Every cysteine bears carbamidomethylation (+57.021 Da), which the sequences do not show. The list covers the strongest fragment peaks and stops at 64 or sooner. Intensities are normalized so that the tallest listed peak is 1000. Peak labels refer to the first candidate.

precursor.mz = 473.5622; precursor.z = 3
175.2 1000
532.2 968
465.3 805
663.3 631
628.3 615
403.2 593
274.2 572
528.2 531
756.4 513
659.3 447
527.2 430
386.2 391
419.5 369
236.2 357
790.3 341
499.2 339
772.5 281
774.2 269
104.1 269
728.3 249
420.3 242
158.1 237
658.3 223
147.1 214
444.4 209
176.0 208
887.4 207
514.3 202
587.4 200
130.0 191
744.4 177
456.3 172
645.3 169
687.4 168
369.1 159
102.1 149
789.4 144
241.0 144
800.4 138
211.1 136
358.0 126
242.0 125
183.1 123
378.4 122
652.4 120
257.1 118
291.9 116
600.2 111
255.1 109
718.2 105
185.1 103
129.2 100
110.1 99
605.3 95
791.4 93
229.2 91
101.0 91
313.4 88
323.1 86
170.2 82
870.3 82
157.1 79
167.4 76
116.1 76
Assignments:
y1 +R: 175.2
y2 +V: 274.2
y3 +E: 403.2
y4 +E: 532.2
y5 +M: 663.3
y10++: 652.4
b3 +DNR: 386.2
b4 +I: 499.2
b5 +E: 628.3
b6 +Q: 756.4
b7 +M: 887.4
b7++: 444.4
y1-H2O: 157.1
y1-NH3: 158.1
y5-H2O: 645.3
b3-NH3: 369.1
M immonium: 104.1
Putative peptide: DNRIEQMEEVR - 99%
Mods: none | Matched intensity: 44% | Bonds covered: 9 of 10 | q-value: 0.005 | Order taken from the database: N2-R3

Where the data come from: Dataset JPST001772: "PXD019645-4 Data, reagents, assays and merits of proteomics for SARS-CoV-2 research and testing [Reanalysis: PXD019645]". The protease here was trypsin. MS used: Orbitrap Fusion Lumos. MS2 resolution: low (0.5 m/z tolerance).